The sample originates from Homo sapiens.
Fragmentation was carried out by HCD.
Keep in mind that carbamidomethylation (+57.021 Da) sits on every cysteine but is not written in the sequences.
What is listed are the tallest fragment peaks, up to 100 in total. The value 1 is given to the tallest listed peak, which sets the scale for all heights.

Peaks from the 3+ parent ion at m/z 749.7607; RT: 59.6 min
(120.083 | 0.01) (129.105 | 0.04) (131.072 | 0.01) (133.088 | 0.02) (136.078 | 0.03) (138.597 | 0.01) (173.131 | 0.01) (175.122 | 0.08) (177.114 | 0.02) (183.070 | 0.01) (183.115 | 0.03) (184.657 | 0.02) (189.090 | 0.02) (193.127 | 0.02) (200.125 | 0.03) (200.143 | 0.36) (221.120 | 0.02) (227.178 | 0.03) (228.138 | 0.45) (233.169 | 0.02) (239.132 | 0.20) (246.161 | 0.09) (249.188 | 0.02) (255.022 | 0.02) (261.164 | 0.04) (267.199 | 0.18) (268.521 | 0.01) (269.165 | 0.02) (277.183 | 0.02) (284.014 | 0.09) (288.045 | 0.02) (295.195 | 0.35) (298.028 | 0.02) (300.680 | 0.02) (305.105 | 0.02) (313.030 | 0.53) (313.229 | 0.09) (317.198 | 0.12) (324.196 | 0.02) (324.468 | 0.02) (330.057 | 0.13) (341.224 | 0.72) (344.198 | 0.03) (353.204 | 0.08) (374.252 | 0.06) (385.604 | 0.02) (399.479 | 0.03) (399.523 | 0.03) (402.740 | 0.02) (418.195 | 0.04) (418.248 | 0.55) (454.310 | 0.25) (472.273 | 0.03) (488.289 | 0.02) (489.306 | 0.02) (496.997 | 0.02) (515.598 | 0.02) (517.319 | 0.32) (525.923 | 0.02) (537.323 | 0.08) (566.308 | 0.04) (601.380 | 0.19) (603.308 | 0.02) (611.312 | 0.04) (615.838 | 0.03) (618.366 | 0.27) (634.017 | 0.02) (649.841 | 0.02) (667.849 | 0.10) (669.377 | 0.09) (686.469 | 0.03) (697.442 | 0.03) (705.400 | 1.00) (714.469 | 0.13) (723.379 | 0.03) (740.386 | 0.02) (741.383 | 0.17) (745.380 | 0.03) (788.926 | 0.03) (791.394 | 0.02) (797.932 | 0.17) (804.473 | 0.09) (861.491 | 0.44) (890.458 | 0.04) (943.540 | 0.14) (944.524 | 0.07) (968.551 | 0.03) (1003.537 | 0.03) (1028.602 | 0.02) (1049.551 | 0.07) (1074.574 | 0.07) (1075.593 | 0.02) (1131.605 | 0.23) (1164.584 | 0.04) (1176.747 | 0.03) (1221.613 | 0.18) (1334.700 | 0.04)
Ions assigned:
| m/z | ion |
|---|---|
| 120.08 | imm F |
| 136.08 | imm Y |
| 175.12 | y1 |
| 246.16 | y2 |
| 300.68 | y6-H2O++ |
| 317.20 | y3 |
| 344.20 | y7-H2O++ |
| 353.20 | y7++ |
| 418.25 | y4 |
| 517.32 | y5 |
| 618.37 | y6 |
| 705.40 | y7 |
Ranking: {"FYKLRKRHQQRSTVTAAR selected as M+1": "tentative", "FYKLRKRHQQ[Deamidated]RSTVTAAR": "speculative", "FYKLRKRHQ[Deamidated]QRSTVTAAR": "speculative"}
Protein's organism: Homo sapiens